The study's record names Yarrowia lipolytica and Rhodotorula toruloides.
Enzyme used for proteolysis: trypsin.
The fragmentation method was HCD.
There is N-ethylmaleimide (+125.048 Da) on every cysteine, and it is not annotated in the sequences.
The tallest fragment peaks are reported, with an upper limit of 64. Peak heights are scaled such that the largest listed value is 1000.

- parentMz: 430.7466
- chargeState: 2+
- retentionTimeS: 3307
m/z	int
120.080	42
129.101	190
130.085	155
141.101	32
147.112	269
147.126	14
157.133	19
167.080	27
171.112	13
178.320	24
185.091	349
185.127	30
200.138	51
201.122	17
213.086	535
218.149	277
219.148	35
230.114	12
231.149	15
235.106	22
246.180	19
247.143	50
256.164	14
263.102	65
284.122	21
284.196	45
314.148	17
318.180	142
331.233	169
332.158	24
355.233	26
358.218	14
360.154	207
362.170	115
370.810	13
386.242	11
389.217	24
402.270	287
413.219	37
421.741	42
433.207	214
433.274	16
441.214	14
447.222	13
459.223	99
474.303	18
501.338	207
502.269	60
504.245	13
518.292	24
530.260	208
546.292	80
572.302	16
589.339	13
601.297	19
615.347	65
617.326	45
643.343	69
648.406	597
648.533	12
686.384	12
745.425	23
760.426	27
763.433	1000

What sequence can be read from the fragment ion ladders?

The uncharged mass of the precursor at m/z 430.7466 (2+) is 859.479 Da.

y ions, from the C-terminus, starting at water plus a proton (19.018):
y1 147.112: +128.094 = K
y2 218.149: +71.037 = A
y3 331.233: +113.084 = L/I
y4 402.270: +71.037 = A
y5 501.338: +99.068 = V
y6 648.406: +147.068 = F
y7 763.433: +115.027 = D
Taking the last y ion from MH+ leaves 97.05 = P

With a proton (1.007) as the starting point, the b ladder from the N-terminus reads:
b2 213.086: +212.079 = a gap that could be D + P
b3 360.154: +147.068 = F
b4 459.223: +99.069 = V
b5 530.260: +71.037 = A
b6 643.343: +113.083 = L/I
Taking water and the last b ion from MH+ leaves 199.13 = a gap that could be A + K

Assigned peptide PDFVALAK, theoretical mass 859.480 Da. The mass differences alone cannot distinguish L from I.

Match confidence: very strong, 99%
Annotation:
m/z 763.43: y7
m/z 648.41: y6
m/z 213.09: b2
m/z 185.09: a2
m/z 402.27: y4
m/z 218.15: y2
m/z 147.11: y1
m/z 433.21: int. DFVA
m/z 530.26: b5
m/z 360.15: b3
m/z 501.34: y5
m/z 129.10: y1-H2O
m/z 331.23: y3
m/z 130.09: y1-NH3
m/z 318.18: int. FVA
m/z 362.17: int. DFV
m/z 459.22: b4
m/z 643.34: b6
m/z 263.10: int. DF
m/z 615.35: a6
m/z 502.27: a5
m/z 200.14: y2-H2O
m/z 247.14: int. FV
m/z 284.20: int. VAL
m/z 421.74: precursor-H2O++
m/z 120.08: F immonium
m/z 219.15: int. FV-CO
m/z 185.13: int. AL
m/z 355.23: int. VALA
m/z 332.16: a3
m/z 745.43: y7-H2O
m/z 235.11: int. DF-CO
m/z 157.13: int. AL-CO
m/z 201.12: y2-NH3
m/z 441.21: b4-H2O
m/z 256.16: int. ALA
m/z 171.11: int. VA